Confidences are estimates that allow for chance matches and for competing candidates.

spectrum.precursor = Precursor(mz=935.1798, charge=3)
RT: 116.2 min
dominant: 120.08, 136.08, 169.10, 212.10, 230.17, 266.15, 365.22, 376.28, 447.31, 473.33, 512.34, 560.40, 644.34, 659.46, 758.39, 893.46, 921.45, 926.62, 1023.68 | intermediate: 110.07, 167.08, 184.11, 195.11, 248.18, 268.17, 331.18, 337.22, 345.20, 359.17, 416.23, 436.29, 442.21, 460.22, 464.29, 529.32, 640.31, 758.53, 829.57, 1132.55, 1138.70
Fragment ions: 376.28 = y1 +K(tmt), 447.31 = y2 +A, 560.40 = y3 +L, 659.46 = y4 +V, 758.53 = y5 +V, 829.57 = y6 +A, 926.62 = y7 +P, 1023.68 = y8 +P, 512.34 = y8^2+, 1138.70 = y9 +D, 345.20 = b1 +(tmt)-D, 416.23 = b2 +A, 529.32 = b3 +L, 644.34 = b4 +D, 758.39 = b5 +N, 921.45 = b6 +Y, 1132.55 = b8 +PN, 893.46 = a6, 169.10 = PA internal, 184.11 = PN-CO internal, 195.11 = PP internal, 212.10 = PN internal, 266.15 = PPA internal, 268.17 = PAV internal, 359.17 = PNF internal, 365.22 = PPAV internal, 460.22 = PNFT internal, 464.29 = PPAVV internal, 120.08 = imm F, 136.08 = imm Y, 230.17 = tag ion
Sequences that fit:
1. (tmt)-DALDNYPNFTSVVDPPAVVLAK(tmt) 99%
Theoretical neutral mass: 2802.5209 Da; Error: -1.2 ppm; Share of listed intensity explained: 90%; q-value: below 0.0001; Protein's organism: Equus caballus

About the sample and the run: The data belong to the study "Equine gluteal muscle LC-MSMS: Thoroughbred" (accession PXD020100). Species: Equus caballus. The sample: strain: Thoroughbred; material: gluteus medius muscle; mixed groups: 5 RER-susceptible and 5 control horses in one TMT11 multiplex. Digested with trypsin. MS used: Q Exactive HF.